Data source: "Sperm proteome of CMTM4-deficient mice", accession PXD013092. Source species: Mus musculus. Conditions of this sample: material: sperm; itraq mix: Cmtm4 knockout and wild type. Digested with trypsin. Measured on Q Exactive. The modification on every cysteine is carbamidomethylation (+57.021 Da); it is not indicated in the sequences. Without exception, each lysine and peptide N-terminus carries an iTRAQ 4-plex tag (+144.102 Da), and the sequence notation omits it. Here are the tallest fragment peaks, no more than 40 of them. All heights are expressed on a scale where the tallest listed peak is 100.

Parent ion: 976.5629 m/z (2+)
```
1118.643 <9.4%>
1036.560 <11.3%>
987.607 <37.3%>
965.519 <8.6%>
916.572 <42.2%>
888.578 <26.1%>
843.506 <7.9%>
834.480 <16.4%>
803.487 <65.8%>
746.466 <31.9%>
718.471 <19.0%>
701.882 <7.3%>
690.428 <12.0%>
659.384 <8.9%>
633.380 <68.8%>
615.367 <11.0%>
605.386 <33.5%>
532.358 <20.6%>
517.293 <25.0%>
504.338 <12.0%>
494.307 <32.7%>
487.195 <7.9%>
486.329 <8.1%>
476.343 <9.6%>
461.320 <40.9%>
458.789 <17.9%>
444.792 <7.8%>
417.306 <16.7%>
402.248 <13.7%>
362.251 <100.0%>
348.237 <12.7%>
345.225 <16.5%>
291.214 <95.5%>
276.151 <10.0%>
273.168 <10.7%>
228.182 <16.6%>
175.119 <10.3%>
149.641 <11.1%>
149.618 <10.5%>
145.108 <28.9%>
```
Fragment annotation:
- 362.251: y2
- 291.214: y1
- 633.380: b3
- 803.487: b5
- 916.572: b6
- 461.320: y3
- 987.607: b7
- 605.386: a3
- 746.466: b4
- 145.108: tag ion
- 888.578: a6
- 532.358: y4
- 718.471: a4
- 417.306: b1
- 345.225: y2-NH3
- 834.480: y8
- 504.338: b2
- 690.428: y6
- 1036.560: y10
- 615.367: b3-H2O
- 476.343: a2
- 1118.643: b8
- 965.519: y9
- 486.329: b2-H2O
- 701.882: b12-H2O²⁺
Sequence: KSEIGIAMGSGTAVAK
Reliability: high
Modified residues: only the fixed ones | Elemental formula: C76[13C]9H150N21[15N]3O25S | Precursor error: -1.3 ppm | Cleavages seen: 13 of 15 | Protein match: Sarcoplasmic/endoplasmic reticulum calcium ATPase 2 (Atp2a2, O55143) | Protein positions: 712-727 | Residues whose order the peaks leave open: G9-S10, G11-T12